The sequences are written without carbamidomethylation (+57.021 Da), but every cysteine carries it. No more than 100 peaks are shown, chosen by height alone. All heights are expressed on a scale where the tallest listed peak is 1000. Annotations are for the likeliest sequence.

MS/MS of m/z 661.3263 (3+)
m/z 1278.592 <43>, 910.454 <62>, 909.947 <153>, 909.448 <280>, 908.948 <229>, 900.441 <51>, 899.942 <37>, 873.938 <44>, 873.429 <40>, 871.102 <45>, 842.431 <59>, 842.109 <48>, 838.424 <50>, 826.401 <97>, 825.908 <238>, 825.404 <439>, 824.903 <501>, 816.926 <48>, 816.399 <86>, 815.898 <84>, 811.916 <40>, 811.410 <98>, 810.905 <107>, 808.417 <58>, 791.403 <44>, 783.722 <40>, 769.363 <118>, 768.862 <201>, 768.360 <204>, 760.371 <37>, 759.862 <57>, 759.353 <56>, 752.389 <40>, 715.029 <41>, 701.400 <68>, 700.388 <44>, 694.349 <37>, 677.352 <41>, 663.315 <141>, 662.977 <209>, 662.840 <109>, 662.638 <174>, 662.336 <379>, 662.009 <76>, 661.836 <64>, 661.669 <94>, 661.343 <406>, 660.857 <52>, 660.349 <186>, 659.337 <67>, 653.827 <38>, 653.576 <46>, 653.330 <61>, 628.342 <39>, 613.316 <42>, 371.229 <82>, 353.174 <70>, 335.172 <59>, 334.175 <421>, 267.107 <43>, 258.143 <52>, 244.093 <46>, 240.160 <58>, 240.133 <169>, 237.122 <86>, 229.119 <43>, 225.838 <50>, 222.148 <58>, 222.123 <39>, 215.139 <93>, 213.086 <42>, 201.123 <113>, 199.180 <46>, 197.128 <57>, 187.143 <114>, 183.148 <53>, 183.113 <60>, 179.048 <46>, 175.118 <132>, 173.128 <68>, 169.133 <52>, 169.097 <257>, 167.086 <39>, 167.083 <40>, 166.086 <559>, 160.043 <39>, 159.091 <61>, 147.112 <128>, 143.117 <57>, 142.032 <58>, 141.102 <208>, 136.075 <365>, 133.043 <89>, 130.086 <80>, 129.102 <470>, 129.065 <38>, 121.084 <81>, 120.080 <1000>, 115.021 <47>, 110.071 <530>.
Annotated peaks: 166.09 y1+, 237.12 y2+, 334.18 y3+, 258.14 b2+, 371.23 b3+, 768.36 b12++, 824.90 b13++, 873.43 b14++, 908.95 b15++, 240.13 b2-H2O+, 759.35 b12-H2O++, 815.90 b13-H2O++, 899.94 b15-H2O++, 900.44 b15-NH3++, 141.10 int. PA-CO, 169.10 int. PA, 187.14 int. LT-CO, 197.13 int. LT-H2O, 215.14 int. LT, 267.11 int. EH, 110.07 H immonium, 120.08 F immonium, 136.08 Y immonium, 121.08 F immonium M+1, 759.86 b12-H2O++ M+1, 768.86 b12++ M+1, 769.36 b12++ M+2, 816.40 b13-H2O++ M+1, 825.40 b13++ M+1, 825.91 b13++ M+2, 873.94 b14++ M+1, 909.45 b15++ M+1, 909.95 b15++ M+2, 910.45 b15++ M+3
Proposed sequence: EKLTELMFEHYNIPAF, probability 65% or something else, probability 35%

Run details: Species: Homo sapiens. Recorded for this sample: strain: Expi293F; material: purified recombinant PBAF complex bound to acetylated nucleosome; treatment: DSS cross-linking with ADP-BeF3. For digestion, trypsin was used. For these measurements the instrument was Q Exactive and fragmentation was done by HCD.